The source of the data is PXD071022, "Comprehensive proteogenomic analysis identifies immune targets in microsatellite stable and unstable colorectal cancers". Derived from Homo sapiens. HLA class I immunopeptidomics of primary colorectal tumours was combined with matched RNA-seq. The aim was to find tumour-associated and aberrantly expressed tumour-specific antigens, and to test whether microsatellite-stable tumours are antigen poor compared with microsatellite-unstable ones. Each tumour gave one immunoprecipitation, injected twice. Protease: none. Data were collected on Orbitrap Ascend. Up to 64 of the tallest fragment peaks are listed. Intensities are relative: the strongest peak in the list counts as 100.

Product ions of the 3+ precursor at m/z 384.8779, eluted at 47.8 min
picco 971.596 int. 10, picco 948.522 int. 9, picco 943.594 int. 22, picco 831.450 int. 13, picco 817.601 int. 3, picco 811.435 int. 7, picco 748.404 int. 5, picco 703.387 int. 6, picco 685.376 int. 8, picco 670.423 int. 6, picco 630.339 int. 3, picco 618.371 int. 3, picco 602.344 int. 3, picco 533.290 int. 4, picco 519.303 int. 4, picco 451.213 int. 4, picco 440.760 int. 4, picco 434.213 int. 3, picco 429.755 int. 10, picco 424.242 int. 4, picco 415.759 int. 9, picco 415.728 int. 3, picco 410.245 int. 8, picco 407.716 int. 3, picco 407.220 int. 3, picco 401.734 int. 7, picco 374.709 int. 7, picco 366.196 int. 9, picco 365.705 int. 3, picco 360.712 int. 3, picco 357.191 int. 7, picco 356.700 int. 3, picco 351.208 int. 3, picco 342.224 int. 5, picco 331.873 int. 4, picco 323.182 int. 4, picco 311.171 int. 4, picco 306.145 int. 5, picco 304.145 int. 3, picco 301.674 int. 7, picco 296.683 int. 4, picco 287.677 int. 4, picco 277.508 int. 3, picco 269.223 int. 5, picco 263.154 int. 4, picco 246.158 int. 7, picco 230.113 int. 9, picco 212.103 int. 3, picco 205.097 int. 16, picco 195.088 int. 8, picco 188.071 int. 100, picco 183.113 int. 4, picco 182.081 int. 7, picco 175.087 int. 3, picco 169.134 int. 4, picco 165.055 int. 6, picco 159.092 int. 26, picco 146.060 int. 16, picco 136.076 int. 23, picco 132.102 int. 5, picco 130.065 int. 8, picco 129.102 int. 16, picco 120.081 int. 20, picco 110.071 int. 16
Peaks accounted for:
  205.097 y_1
  306.145 y_2
  195.088 b_2
  323.182 b_3
  519.303 b_5
  748.404 b_7
  374.709 b_7++
  424.242 b_8++
  948.522 b_9
  602.344 b_6-H2O
  301.674 b_6-H2O++
  365.705 b_7-H2O++
  366.196 b_7-NH3++
  415.728 b_8-NH3++
  110.071 imm. H
  159.092 imm. W
Ranked matches:
1) HGKPVTQVTW (0.99)
Modifications: none; Calculated mass: 1151.6087 Da; Matched intensity: 24%; Bonds covered: 6 of 9; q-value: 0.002; Source protein: Ribosome biogenesis protein BOP1 (BOP1, Q14137); Observed mass: 1151.612 Da; Order not shown by the fragments: H1-G2, P4-V5, T6-Q7